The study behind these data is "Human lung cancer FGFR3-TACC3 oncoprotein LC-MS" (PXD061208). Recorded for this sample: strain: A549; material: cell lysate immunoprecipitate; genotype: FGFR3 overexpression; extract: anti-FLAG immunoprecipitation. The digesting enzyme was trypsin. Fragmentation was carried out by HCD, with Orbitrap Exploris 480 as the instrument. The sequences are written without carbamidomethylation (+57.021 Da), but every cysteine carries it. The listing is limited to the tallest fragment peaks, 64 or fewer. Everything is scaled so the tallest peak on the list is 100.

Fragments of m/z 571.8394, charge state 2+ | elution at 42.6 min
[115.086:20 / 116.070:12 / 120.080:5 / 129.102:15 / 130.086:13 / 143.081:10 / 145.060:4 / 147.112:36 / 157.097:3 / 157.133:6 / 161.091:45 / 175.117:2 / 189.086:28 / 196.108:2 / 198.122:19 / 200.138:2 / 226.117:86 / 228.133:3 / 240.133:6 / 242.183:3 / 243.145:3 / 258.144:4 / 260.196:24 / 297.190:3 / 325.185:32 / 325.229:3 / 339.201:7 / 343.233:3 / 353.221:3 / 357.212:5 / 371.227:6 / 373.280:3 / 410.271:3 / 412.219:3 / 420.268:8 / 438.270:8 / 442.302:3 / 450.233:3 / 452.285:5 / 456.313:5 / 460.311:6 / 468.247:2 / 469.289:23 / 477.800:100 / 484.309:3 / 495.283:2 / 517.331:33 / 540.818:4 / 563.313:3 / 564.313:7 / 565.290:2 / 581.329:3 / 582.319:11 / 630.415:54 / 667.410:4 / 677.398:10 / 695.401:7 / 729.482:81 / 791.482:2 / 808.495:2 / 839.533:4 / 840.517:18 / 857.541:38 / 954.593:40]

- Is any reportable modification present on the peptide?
  Negative.

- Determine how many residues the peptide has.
  It has 11 residues.

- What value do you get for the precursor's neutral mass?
  1141.664 Da; that is (m/z − 1.00728) times 2.

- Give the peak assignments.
  477.80: y9++
226.12: internal PQ
729.48: y7
630.42: y6
161.09: a2
954.59: y9
857.54: y8
147.11: y1
517.33: y5
325.19: internal PQV
189.09: b2
260.20: y2
469.29: y9-NH3++
198.12: internal PQ-CO
840.52: y8-NH3
129.10: y1-H2O
130.09: y1-NH3
582.32: internal PQVLGS
420.27: y8-H2O++
438.27: internal PQVL
460.31: y4
371.23: internal LGSI
357.21: internal VLGS
839.53: y8-H2O
145.06: internal GS
258.14: a3
242.18: y2-H2O
373.28: y3
228.13: internal QV
442.30: y4-H2O
412.22: internal SPQV
200.14: internal QV-CO

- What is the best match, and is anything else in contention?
  TSPQVLGSILK, 0.99

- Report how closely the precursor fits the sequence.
  The calculated m/z comes out at 571.8426, for an error of -5.6 ppm.